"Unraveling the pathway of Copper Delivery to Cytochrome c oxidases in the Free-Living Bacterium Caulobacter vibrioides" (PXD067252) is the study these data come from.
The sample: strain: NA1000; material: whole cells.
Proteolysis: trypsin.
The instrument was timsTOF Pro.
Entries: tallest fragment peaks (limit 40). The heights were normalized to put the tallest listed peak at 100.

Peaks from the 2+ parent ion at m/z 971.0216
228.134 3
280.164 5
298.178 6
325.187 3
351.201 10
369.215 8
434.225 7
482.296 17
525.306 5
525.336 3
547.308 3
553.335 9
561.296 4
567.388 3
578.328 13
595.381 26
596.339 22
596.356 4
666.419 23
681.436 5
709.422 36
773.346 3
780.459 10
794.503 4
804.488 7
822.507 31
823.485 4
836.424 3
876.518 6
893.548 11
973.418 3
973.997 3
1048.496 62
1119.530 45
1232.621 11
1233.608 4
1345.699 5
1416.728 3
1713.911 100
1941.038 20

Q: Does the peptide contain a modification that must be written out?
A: Modifications to report: none.

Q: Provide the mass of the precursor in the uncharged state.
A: That works out to 1940.029 Da: (m/z − 1.00728) × 2.

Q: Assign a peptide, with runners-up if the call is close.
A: NIPLSALIAPDGTMLSAEK
Estimated probability: 0.99

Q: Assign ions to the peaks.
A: 228.134 [b2]; 280.164 [int PLS-H2O]; 298.178 [int PLS]; 325.187 [b3]; 369.215 [int PLSA]; 434.225 [y4]; 482.296 [int PLSAL]; 525.306 [b5]; 547.308 [y5]; 578.328 [b6-H2O]; 595.381 [int PLSALI]; 596.339 [b6]; 709.422 [b7]; 804.488 [b8-H2O]; 822.507 [b8]; 836.424 [y8]; 876.518 [b9-NH3]; 893.548 [b9]; 1048.496 [y10]; 1119.530 [y11]; 1232.621 [y12]; 1345.699 [y13]; 1416.728 [y14]; 1713.911 [y17]; 1941.038 [precursor]